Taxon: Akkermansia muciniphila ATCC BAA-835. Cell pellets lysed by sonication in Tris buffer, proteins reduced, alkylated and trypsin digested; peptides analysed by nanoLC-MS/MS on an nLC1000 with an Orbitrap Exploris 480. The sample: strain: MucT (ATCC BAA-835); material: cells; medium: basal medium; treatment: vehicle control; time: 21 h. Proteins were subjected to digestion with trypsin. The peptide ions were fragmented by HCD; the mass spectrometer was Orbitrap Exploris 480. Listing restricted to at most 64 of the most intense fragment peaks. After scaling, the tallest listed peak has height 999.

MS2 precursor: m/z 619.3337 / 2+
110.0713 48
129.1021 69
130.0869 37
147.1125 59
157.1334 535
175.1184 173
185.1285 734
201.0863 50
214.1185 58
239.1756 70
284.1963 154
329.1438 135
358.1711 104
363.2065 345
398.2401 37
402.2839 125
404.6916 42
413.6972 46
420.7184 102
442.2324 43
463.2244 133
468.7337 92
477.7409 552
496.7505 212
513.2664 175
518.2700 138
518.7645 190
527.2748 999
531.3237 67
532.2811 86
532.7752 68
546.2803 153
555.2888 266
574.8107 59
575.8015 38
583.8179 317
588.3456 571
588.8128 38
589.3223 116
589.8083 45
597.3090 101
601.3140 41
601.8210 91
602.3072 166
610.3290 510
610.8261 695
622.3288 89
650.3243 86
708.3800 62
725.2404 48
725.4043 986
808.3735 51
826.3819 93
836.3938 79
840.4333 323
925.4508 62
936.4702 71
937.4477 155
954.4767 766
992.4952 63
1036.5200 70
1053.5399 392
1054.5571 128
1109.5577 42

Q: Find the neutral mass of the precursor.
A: In daltons, 1236.653, from (m/z − 1.00728) × 2.

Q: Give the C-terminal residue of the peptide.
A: That is lysine (K).

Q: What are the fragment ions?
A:
m/z 147.1125: y1
m/z 402.2839: y3
m/z 531.3237: y4
m/z 588.3456: y5
m/z 725.4043: y6
m/z 363.2065: y6^2
m/z 840.4333: y7
m/z 420.7184: y7^2
m/z 954.4767: y8
m/z 477.7409: y8^2
m/z 1053.5399: y9
m/z 527.2748: y9^2
m/z 583.8179: y10^2
m/z 185.1285: b2
m/z 284.1963: b3
m/z 398.2401: b4
m/z 513.2664: b5
m/z 650.3243: b6
m/z 836.3938: b8
m/z 992.4952: b9
m/z 496.7505: b9^2
m/z 546.2803: b10^2
m/z 129.1021: y1-18
m/z 130.0869: y1-17
m/z 708.3800: y6-17
m/z 936.4702: y8-18
m/z 937.4477: y8-17
m/z 468.7337: y8-18^2
m/z 1036.5200: y9-17
m/z 518.2700: y9-18^2
m/z 518.7645: y9-17^2
m/z 574.8107: y10-18^2
m/z 157.1334: a2
m/z 622.3288: a6
m/z 610.3290: precursor-18^2
m/z 610.8261: precursor-17^2
m/z 214.1185: int VN
m/z 329.1438: int VND
m/z 442.2324: int LVND
m/z 110.0713: immonium H

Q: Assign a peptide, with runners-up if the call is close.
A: {"ALVNDHGERVK": 0.99}

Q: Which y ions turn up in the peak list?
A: y1, y3, y4, y5, y6, y7, y8, y9 and y10.

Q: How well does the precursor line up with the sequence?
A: The calculated value is m/z 619.3360, and the resulting error is -3.7 ppm.

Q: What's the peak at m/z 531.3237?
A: Ion y4 is the peak at m/z 531.3237: the last 4 residues (ERVK), charge 1+.